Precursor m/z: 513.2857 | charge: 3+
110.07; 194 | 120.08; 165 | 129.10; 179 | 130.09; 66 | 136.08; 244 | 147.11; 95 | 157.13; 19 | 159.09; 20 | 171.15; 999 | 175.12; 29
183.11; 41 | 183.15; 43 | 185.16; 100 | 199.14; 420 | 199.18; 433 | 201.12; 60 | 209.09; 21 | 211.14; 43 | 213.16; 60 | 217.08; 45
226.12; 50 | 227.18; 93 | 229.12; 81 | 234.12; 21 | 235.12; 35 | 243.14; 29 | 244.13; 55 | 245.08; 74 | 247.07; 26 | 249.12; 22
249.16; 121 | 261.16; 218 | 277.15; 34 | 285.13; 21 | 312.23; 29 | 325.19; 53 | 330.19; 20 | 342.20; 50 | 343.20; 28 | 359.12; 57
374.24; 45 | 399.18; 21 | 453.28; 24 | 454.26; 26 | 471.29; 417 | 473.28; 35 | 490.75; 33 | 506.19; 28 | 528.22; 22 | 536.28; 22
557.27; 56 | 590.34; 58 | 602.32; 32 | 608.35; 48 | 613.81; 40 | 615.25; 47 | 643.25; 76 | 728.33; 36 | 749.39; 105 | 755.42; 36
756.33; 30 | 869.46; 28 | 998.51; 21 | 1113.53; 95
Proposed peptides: {"VVLLDENFHPLNK": 0.99}
Theoretical neutral mass: 1536.8300 Da; Precursor mass error: +3.4 ppm; Bonds covered: 11 of 12; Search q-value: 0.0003; Order not shown by the fragments: none
Matched peaks: 110.07 H immonium | 120.08 F immonium | 129.10 y1-H2O | 130.09 y1-NH3 | 147.11 y1 | 171.15 a2 | 183.15 internal PL-CO | 185.16 internal VL-CO | 199.14 b2 | 199.18 internal LL-CO | 201.12 internal LD-CO | 211.14 internal PL | 213.16 internal VL | 217.08 internal DE-CO | 227.18 internal LL | 229.12 internal LD | 235.12 internal HP | 243.14 y2-H2O | 244.13 y2-NH3 | 245.08 internal DE | 261.16 y2 | 285.13 internal FH | 312.23 b3 | 325.19 internal PLN | 342.20 internal LLD | 359.12 internal DEN | 374.24 y3 | 399.18 internal NFH | 453.28 y4-H2O | 454.26 y4-NH3 | 471.29 y4 | 490.75 y8-H2O++ | 506.19 internal DENF | 528.22 internal ENFH | 557.27 y9++ | 608.35 y5 | 613.81 y10++ | 755.42 y6 | 869.46 y7 | 998.51 y8 | 1113.53 y9

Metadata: Proteins were subjected to digestion with trypsin. Precursors were fragmented using HCD; instrument: Q Exactive.